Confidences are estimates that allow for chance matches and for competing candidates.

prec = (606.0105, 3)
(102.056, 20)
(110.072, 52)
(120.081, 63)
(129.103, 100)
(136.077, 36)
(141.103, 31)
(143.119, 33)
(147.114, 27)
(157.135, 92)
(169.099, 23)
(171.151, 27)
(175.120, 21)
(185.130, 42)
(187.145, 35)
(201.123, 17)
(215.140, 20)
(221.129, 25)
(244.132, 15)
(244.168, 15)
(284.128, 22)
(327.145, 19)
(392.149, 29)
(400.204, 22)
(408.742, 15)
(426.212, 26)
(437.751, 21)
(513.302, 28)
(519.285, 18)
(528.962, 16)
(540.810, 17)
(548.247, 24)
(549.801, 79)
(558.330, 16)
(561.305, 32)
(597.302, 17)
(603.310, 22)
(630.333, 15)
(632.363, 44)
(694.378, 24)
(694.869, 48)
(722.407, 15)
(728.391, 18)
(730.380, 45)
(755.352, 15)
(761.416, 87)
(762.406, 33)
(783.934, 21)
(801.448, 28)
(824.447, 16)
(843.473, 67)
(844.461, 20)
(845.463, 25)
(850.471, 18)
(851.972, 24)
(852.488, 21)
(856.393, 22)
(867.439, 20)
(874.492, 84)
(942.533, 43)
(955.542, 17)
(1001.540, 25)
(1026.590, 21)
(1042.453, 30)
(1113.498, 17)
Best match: LTTNKGDIVIELDKEK
Est. probability: 0.99
Mods: none
Elemental formula: C79H138N20O28
Monoisotopic mass: 1814.9989 Da
Error: +5.9 ppm
Share of listed intensity explained: 34%
Bonds covered: 10 of 15
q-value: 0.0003
Protein match: Peptidyl-prolyl cis-trans isomerase (C3Y92_08645, A0A4P6I0N0)
Interpreted peaks:
(102.056, 20) = immonium E
(110.072, 52) = ?
(120.081, 63) = ?
(129.103, 100) = y1-18
(136.077, 36) = ?
(141.103, 31) = ?
(143.119, 33) = ?
(147.114, 27) = y1
(157.135, 92) = ?
(169.099, 23) = ?
(171.151, 27) = ?
(175.120, 21) = ?
(185.130, 42) = ?
(187.145, 35) = a2
(201.123, 17) = ?
(215.140, 20) = b2
(221.129, 25) = ?
(244.132, 15) = ?
(244.168, 15) = ?
(284.128, 22) = ?
(327.145, 19) = ?
(392.149, 29) = ?
(400.204, 22) = ?
(408.742, 15) = ?
(426.212, 26) = ?
(437.751, 21) = y7(2+)
(513.302, 28) = ?
(519.285, 18) = y4
(528.962, 16) = ?
(540.810, 17) = ?
(548.247, 24) = ?
(549.801, 79) = ?
(558.330, 16) = b5
(561.305, 32) = ?
(597.302, 17) = ?
(603.310, 22) = ?
(630.333, 15) = ?
(632.363, 44) = y5
(694.378, 24) = ?
(694.869, 48) = ?
(722.407, 15) = ?
(728.391, 18) = ?
(730.380, 45) = b7
(755.352, 15) = ?
(761.416, 87) = y6
(762.406, 33) = ?
(783.934, 21) = ?
(801.448, 28) = y14(2+)
(824.447, 16) = ?
(843.473, 67) = b8
(844.461, 20) = ?
(845.463, 25) = ?
(850.471, 18) = ?
(851.972, 24) = y15(2+)
(852.488, 21) = ?
(856.393, 22) = ?
(867.439, 20) = ?
(874.492, 84) = y7
(942.533, 43) = b9
(955.542, 17) = ?
(1001.540, 25) = ?
(1026.590, 21) = ?
(1042.453, 30) = ?
(1113.498, 17) = ?

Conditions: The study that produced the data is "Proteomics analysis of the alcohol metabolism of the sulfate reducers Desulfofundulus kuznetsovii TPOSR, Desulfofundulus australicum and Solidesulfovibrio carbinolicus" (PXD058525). The sample: material: cells; genotype: wild type; treatment: electron donor: methanol; dose: 20 mM; medium: sulfate basal medium with cobalt and vitamin B12; time: mid-exponential phase. For digestion, trypsin was used. The fragmentation method was HCD, and the measurements were made on Orbitrap Exploris 480.